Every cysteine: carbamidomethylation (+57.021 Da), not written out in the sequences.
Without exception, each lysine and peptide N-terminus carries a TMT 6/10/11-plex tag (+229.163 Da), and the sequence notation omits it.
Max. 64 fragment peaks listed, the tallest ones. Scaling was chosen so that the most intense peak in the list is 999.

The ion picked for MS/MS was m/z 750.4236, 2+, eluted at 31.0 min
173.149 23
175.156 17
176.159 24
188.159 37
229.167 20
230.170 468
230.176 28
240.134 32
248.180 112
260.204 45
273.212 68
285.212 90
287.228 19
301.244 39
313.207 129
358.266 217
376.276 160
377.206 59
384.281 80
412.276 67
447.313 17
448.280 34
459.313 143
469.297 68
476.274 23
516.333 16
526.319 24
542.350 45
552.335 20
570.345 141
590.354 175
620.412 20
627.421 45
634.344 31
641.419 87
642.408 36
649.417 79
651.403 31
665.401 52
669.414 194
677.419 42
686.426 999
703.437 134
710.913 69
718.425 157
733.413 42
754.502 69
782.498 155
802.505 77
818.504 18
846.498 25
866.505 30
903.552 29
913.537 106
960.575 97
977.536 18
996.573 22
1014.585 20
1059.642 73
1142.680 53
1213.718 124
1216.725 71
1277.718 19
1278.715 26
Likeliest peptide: M[+15.9949]VGTVIMM[+15.9949]K - moderate, 80%; or M[+15.9949]VGTVIM[+15.9949]MK - very low, 10%
The fragments leave the site open.
Taxon: Rattus norvegicus
Neutral mass: 1498.833 Da
Annotation (top candidate):
173.149 23 unassigned
175.156 17 unassigned
176.159 24 unassigned
188.159 37 unassigned
229.167 20 unassigned
230.170 468 cleaved tag
230.176 28 unassigned
240.134 32 unassigned
248.180 112 unassigned
260.204 45 unassigned
273.212 68 unassigned
285.212 90 unassigned
287.228 19 unassigned
301.244 39 unassigned
313.207 129 unassigned
358.266 217 y1-18
376.276 160 y1
377.206 59 b1
384.281 80 unassigned
412.276 67 b2-64
447.313 17 unassigned
448.280 34 a2
459.313 143 y2-64
469.297 68 b3-64
476.274 23 b2
516.333 16 unassigned
526.319 24 unassigned
542.350 45 unassigned
552.335 20 unassigned
570.345 141 b4-64
590.354 175 y3-64
620.412 20 unassigned
627.421 45 unassigned
634.344 31 b4
641.419 87 unassigned
642.408 36 unassigned
649.417 79 unassigned
651.403 31 unassigned
665.401 52 unassigned
669.414 194 b5-64
677.419 42 unassigned
686.426 999 unassigned
703.437 134 y4-64
710.913 69 unassigned
718.425 157 p-64^2
733.413 42 b5
754.502 69 unassigned
782.498 155 b6-64
802.505 77 y5-64
818.504 18 a6
846.498 25 b6
866.505 30 y5
903.552 29 y6-64
913.537 106 b7-64
960.575 97 y7-64
977.536 18 b7
996.573 22 unassigned
1014.585 20 unassigned
1059.642 73 y8-64
1142.680 53 unassigned
1213.718 124 unassigned
1216.725 71 unassigned
1277.718 19 unassigned
1278.715 26 unassigned

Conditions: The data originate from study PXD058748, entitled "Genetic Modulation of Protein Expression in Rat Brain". The sample originates from Rattus norvegicus. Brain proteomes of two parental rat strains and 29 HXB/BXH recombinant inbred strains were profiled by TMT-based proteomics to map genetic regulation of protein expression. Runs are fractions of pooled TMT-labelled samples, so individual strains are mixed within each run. Recorded for this sample: material: whole brain. Digestion enzyme: trypsin. Tandem mass spectra were obtained on Orbitrap Fusion by means of HCD fragmentation.